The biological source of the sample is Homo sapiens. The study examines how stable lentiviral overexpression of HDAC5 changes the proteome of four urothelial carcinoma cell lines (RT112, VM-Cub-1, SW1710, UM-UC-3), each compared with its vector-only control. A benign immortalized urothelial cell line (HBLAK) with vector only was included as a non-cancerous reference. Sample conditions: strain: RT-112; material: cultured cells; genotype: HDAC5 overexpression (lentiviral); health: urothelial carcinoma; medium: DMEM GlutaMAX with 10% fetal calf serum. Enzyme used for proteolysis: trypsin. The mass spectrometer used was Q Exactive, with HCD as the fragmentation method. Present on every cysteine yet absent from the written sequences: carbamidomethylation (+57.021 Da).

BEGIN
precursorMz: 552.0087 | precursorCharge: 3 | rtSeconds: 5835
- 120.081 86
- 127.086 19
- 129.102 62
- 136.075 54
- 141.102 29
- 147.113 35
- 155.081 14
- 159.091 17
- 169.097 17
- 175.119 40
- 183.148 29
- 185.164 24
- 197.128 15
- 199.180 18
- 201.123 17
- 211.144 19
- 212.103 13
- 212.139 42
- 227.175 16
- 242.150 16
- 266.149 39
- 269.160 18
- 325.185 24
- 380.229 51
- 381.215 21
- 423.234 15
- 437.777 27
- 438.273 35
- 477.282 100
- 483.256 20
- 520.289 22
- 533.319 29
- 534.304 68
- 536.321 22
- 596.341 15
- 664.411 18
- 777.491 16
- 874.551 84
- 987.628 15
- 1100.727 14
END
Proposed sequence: APGSGLALLPLKITFR
Posterior probability: 0.99
Not ruled out: n/a
Error: +3.9 ppm
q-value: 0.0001
Organism: Homo sapiens
Peak identities:
120.081: F immonium
141.102: a2
169.097: b2
175.119: y1
242.150: internal GLA
423.234: y3
437.777: y7 2+
483.256: b6
536.321: y4
664.411: y5
777.491: y6
874.551: y7
987.628: y8
1100.727: y9